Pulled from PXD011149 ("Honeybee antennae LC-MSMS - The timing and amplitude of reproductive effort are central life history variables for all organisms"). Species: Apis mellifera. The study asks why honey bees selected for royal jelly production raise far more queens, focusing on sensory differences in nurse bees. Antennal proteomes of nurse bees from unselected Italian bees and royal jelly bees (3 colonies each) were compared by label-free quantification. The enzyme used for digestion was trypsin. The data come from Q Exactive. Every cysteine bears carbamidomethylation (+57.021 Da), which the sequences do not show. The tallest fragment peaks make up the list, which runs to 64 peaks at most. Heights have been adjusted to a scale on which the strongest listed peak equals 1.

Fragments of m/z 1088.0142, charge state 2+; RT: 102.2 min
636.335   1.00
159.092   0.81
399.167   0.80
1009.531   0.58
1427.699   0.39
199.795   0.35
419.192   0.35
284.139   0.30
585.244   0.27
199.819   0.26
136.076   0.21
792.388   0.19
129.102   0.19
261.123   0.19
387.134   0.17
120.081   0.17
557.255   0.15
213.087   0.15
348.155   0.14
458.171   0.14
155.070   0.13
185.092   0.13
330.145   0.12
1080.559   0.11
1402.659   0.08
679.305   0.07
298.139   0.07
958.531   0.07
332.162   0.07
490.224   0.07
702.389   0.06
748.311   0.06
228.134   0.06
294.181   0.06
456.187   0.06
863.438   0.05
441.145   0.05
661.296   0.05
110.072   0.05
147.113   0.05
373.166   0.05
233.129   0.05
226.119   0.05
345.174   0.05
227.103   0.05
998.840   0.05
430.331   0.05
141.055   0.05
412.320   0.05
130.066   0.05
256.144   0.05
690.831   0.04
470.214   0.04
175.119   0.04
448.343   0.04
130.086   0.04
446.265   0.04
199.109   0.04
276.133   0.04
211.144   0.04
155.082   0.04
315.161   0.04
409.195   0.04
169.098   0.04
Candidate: DPWWYPSYAPYIPSYAAK, probability 90%
PTMs: none | Chemical formula: C109H139N21O27 | Monoisotopic mass: 2174.0149 Da | Intensity explained: 67% | Protein: Uncharacterized protein LOC409805 isoform X1 (LOC409805, A0A7M7GQ12) | Species: Apis mellifera | Precursor neutral mass: 2174.014 Da
Fragment assignments: 129.102: y1-H2O+; 130.086: y1-NH3+; 136.076: immonium Y; 147.113: y1+; 159.092: immonium W; 169.098: internal-AP; 185.092: a2+; 211.144: internal-IP; 213.087: b2+; 233.129: internal-YP-CO; 256.144: internal-PW-CO; 261.123: internal-YP; 284.139: internal-PW; 330.145: internal-YPS-H2O; 332.162: internal-YAP; 348.155: internal-YPS; 373.166: internal-WW; 399.167: b3+; 419.192: internal-PSYA; 585.244: b4+; 636.335: y6+; 679.305: internal-PSYAPY; 748.311: b5+; 1009.531: y9+; 1080.559: y10+; 1427.699: y13+